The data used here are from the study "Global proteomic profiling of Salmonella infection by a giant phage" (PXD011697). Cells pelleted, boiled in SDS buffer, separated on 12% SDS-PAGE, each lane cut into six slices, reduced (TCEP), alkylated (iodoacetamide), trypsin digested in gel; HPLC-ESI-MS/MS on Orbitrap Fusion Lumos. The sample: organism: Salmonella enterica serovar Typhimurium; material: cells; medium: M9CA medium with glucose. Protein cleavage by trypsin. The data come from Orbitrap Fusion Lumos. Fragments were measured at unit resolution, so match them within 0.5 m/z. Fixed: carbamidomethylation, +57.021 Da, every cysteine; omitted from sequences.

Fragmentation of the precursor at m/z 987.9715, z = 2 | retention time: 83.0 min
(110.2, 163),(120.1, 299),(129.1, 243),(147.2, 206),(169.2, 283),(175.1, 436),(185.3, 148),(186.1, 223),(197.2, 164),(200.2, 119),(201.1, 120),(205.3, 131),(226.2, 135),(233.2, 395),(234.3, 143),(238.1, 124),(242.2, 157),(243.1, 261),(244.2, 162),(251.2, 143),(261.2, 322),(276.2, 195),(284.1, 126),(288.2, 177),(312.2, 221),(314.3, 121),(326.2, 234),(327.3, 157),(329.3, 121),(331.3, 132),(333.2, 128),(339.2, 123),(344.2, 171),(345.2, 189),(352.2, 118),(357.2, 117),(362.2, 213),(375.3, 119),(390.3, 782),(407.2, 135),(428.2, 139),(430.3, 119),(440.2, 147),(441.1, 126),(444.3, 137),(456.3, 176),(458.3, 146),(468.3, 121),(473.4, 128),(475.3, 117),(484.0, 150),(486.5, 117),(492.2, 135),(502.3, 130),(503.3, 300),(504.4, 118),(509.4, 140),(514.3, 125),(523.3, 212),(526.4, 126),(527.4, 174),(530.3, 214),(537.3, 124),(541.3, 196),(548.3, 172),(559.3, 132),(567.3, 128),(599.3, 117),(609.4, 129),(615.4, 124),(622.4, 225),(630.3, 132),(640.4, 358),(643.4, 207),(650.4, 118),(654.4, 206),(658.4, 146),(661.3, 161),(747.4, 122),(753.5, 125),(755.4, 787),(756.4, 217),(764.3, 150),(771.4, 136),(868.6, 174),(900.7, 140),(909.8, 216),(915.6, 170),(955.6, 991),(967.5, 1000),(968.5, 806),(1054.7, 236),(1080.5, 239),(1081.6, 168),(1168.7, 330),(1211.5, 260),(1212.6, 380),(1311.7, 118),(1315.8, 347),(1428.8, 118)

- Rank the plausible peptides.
  GQGFFQVMLPDGTSAYTR (confident, 99%)

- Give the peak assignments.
  175.1 is y1 | 276.2 is y2 | 755.4 is y7 | 967.5 is y9 | 1080.5 is y10 | 1211.5 is y11 | 186.1 is b2 | 243.1 is b3 | 390.3 is b4 | 537.3 is b5 | 764.3 is b7 | 226.2 is b3-NH3 | 747.4 is b7-NH3 | 362.2 is a4 | 120.1 is immonium F | 756.4 is y7 13C | 1081.6 is y10 13C

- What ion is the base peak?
  The ion y9 gives the peak at m/z 967.5; it corresponds to the last 9 residues (PDGTSAYTR), charge 1+.